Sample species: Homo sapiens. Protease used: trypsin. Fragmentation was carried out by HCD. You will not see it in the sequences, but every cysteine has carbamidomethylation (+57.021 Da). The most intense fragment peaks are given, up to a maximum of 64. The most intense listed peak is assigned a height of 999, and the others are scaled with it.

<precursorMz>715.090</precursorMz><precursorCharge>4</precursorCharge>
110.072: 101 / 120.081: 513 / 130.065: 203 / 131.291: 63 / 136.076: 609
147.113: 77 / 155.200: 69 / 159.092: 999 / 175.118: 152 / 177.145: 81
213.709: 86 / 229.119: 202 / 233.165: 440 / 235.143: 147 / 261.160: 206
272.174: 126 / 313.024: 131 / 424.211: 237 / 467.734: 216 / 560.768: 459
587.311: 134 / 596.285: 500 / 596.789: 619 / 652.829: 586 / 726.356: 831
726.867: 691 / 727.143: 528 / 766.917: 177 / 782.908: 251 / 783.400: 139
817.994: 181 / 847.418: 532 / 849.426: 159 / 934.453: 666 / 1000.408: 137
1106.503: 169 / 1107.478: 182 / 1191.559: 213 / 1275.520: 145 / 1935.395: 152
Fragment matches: [(175.118, "y1"), (847.418, "y7"), (424.211, "y7++"), (934.453, "y8"), (467.734, "y8++"), (560.768, "y9++"), (1191.559, "y10"), (596.285, "y10++"), (652.829, "y11++"), (726.356, "y12++"), (782.908, "y13++"), (229.119, "b2"), (1107.478, "b10"), (1275.520, "b11-H2O"), (233.165, "internal IF-CO"), (261.160, "internal IF"), (110.072, "imm(H)"), (120.081, "imm(F)"), (136.076, "imm(Y)"), (159.092, "imm(W)"), (596.789, "y10++ isotope")]
Top candidate: LDSQN[Deamidated]AQGYEWIFIAWSPDHSHVR
Probability: 35%
Alternative assignments: LDSQNAQ[Deamidated]GYEWIFIAWSPDHSHVR (confidence 25%); LDSQ[Deamidated]NAQGYEWIFIAWSPDHSHVR (confidence 20%); LDSQNAQGYEWIFIAWSPDHSHVR isolated at M+1 (confidence 5%)
Neutral mass: 2856.331 Da